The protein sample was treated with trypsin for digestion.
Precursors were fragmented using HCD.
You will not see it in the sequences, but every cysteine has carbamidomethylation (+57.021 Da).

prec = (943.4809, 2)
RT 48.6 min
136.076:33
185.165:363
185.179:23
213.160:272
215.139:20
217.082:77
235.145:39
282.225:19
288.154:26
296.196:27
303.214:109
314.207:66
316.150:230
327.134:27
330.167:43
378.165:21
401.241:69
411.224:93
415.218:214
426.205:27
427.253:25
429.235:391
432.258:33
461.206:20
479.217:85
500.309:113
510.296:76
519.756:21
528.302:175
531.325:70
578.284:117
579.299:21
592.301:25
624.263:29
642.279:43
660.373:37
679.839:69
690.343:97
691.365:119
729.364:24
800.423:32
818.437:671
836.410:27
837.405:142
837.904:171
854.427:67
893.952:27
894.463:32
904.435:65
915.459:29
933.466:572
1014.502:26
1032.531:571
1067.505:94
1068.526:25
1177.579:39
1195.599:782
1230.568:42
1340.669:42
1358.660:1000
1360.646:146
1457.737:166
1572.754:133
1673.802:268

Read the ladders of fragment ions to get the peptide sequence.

With m/z 943.4809 and charge 2+, the precursor has a neutral mass of 1884.947 Da.

In the y series, reading runs from the C-terminus and begins at water plus a proton (19.018):
y2 303.214: +284.196 = perhaps K + R (order unknown)
y3 432.258: +129.044 = E
y4 531.325: +99.067 = V
y5 660.373: +129.048 = E
y7 818.437: +158.064 = perhaps A + S, or G + T (order unknown)
y8 933.466: +115.029 = D
y9 1032.531: +99.065 = V
y10 1195.599: +163.068 = Y
y11 1358.660: +163.061 = Y
y12 1457.737: +99.077 = V
y13 1572.754: +115.017 = D
y14 1673.802: +101.048 = T
From: last y ion; to: whole peptide (MH+); difference: 212.15 = perhaps L/I + V (order unknown)

b ions in order from the N-terminus, measured from a proton (1.007):
b2 213.160: +212.153 = perhaps L/I + V (order unknown)
b3 314.207: +101.047 = T
b4 429.235: +115.028 = D
b5 528.302: +99.067 = V
b6 691.365: +163.063 = Y
b7 854.427: +163.062 = Y
b9 1068.526: +214.099 = perhaps D + V (order unknown)

The steps fix <212.153>TDVYYVD<158.064>EVE<284.196>, where a mass stands for residues that they leave open.

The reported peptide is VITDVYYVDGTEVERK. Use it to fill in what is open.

212.153 = VI (calculated 212.152)
158.064 = GT (calculated 158.069)
284.196 = RK (calculated 284.196)
Its calculated mass is 1884.947 Da, and the precursor gives 1884.947.

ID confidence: firm
Ion assignments:
136.076: imm(Y)
185.165: a2
213.160: b2
215.139: internal-IT
217.082: internal-TD
296.196: b3-H2O
303.214: y2
314.207: b3
316.150: internal-TDV
327.134: internal-YY
330.167: internal-ITD
378.165: internal-DVY
401.241: a4
411.224: b4-H2O
426.205: internal-VYY
429.235: b4
432.258: y3
479.217: internal-TDVY
500.309: a5
510.296: b5-H2O
528.302: b5
531.325: y4
660.373: y5
679.839: y11++
691.365: b6
729.364: y12++
800.423: y7-H2O
818.437: y7
836.410: b7-H2O
837.405: y14++
837.904: y14++ M+1
854.427: b7
893.952: y15++
915.459: y8-H2O
933.466: y8
1032.531: y9
1068.526: b9
1177.579: y10-H2O
1195.599: y10
1358.660: y11
1457.737: y12
1572.754: y13
1673.802: y14